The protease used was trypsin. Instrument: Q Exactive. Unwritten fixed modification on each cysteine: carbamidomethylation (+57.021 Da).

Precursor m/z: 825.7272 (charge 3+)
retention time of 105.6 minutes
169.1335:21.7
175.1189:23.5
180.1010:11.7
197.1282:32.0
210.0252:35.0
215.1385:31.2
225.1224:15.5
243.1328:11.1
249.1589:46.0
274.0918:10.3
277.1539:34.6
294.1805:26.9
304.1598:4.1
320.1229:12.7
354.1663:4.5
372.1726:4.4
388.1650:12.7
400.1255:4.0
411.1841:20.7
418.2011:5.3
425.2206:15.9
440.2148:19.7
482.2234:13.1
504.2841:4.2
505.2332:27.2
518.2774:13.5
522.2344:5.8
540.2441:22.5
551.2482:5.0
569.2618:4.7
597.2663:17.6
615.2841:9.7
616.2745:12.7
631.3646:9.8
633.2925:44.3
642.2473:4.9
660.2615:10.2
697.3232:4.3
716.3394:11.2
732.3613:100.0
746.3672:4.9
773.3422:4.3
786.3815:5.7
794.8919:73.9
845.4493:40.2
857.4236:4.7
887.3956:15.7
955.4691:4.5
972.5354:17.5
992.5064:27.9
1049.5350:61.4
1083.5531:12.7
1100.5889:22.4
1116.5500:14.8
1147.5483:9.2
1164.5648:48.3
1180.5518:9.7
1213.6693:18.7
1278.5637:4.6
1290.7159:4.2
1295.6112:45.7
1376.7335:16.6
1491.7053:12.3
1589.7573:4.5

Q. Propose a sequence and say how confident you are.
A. EIEGACINPPVMN(+0.98)GFIVQSNER (99%)

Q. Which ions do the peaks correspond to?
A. y1 = 175.12, y2 = 304.16, y3 = 418.20, y4 = 505.23, y5 = 633.29, y6 = 732.36, y7 = 845.45, y8 = 992.51, y9 = 1049.54, y10 = 1164.56, y11 = 1295.61, y13 = 1491.71, y13++ = 746.37, y14++ = 794.89, b2 = 243.13, b3 = 372.17, b6 = 660.26, b7 = 773.34, b8 = 887.40, b11 = 1180.55, y5-H2O = 615.28, y5-NH3 = 616.27, y10-NH3 = 1147.55, y11-NH3 = 1278.56, y14-NH3++ = 786.38, b2-H2O = 225.12, b3-H2O = 354.17, b4-H2O = 411.18, b5-H2O = 482.22, b6-H2O = 642.25, a2 = 215.14, internal-PV-CO = 169.13, internal-PV = 197.13, internal-PPV = 294.18, internal-N(+0.98)GF = 320.12, internal-CIN = 388.17, internal-PPVM = 425.22, internal-PPVMN(+0.98) = 540.24, internal-PPVMN(+0.98)G = 597.27

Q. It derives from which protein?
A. Complement factor H (LOC106595673, A0ABM3CBC1), residues 452 to 473; number of other genes with the same peptide: 2.

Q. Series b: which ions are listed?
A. b2, b3, b6, b7, b8 and b11.